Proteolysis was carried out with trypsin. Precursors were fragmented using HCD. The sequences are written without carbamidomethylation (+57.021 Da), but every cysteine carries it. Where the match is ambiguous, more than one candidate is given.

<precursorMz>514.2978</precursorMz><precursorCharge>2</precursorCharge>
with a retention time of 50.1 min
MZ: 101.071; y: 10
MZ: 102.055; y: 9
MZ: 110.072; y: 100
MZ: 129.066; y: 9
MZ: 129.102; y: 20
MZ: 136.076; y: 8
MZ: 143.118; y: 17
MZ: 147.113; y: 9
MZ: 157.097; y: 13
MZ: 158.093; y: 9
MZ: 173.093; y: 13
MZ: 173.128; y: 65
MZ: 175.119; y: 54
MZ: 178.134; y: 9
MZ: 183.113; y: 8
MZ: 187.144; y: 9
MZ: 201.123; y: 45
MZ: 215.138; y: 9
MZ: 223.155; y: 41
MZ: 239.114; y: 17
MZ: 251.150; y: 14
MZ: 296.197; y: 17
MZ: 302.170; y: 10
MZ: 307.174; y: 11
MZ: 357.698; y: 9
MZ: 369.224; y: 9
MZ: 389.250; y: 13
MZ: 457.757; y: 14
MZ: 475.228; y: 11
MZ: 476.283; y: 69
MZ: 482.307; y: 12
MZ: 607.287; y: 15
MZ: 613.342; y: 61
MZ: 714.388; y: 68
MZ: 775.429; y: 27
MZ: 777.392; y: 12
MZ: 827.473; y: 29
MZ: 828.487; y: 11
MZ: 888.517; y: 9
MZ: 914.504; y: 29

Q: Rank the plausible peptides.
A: ISLTHSLTR
Posterior probability: 99%
Runners-up: -

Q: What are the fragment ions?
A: y(1) = 175.119 | y(3) = 389.250 | y(4) = 476.283 | y(5) = 613.342 | y(5) 2+ = 307.174 | y(6) = 714.388 | y(6) 2+ = 357.698 | y(7) = 827.473 | y(8) = 914.504 | y(8) 2+ = 457.757 | b(2) = 201.123 | y(1)-NH3 = 158.093 | b(2)-H2O = 183.113 | b(3)-H2O = 296.197 | a(2) = 173.128 | internal-LT-CO = 187.144 | internal-LT = 215.138 | internal-TH = 239.114 | internal-SLT = 302.170 | imm. H = 110.072